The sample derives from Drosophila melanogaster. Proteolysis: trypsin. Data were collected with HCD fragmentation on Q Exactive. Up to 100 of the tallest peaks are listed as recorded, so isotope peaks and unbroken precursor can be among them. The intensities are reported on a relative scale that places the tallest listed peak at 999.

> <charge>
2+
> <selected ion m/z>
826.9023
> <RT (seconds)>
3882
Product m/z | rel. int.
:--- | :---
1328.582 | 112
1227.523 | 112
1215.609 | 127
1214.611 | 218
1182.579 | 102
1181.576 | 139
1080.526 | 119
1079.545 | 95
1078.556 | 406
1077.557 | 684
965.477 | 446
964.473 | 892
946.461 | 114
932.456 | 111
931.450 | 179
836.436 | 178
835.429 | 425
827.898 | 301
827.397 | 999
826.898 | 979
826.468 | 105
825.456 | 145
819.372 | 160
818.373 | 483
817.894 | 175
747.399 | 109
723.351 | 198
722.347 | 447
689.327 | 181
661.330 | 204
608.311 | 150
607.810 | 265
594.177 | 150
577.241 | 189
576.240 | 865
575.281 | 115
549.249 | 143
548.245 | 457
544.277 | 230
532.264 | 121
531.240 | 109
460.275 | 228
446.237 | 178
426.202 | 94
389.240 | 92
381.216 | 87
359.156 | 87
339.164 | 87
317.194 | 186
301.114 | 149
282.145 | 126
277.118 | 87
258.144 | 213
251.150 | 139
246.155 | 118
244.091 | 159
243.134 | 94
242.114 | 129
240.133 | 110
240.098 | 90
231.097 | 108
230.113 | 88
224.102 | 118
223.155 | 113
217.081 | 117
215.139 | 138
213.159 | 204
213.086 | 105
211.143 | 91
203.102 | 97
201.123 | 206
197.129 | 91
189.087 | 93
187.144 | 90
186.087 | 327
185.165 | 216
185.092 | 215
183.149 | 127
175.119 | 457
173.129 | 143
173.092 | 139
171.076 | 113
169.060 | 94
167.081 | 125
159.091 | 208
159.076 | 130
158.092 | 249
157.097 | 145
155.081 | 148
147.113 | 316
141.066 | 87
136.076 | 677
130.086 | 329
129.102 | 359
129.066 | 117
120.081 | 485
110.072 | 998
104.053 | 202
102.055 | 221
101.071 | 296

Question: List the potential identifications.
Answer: [Gln->pyro-Glu]-QPTEHLEIFEEAAR (secure)

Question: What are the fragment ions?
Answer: 101.071 is Q immonium, 102.055 is E immonium, 110.072 is H immonium, 120.081 is F immonium, 158.092 is y1-NH3, 175.119 is y1, 203.102 is internal TE-CO, 213.086 is internal TE-H2O, 215.139 is internal LE-CO, 223.155 is internal HL-CO, 231.097 is internal TE, 243.134 is internal LE, 246.155 is y2, 251.150 is internal HL, 277.118 is internal FE, 282.145 is a3, 317.194 is y3, 446.237 is y4, 548.245 is a5, 549.249 is a5 isotope, 575.281 is y5, 576.240 is b5, 577.241 is b5 isotope, 607.810 is y10++, 608.311 is y10++ isotope, 661.330 is a6, 689.327 is b6, 722.347 is y6, 723.351 is y6 isotope, 817.894 is p-H2O++, 818.373 is b7, 819.372 is b7 isotope, 826.898 is p++, 827.397 is p++ isotope, 827.898 is p++ 2nd isotope, 835.429 is y7, 836.436 is y7 isotope, 931.450 is b8, 932.456 is b8 isotope, 946.461 is y8-H2O, 964.473 is y8, 965.477 is y8 isotope, 1077.557 is y9, 1078.556 is y9 isotope, 1214.611 is y10, 1215.609 is y10 isotope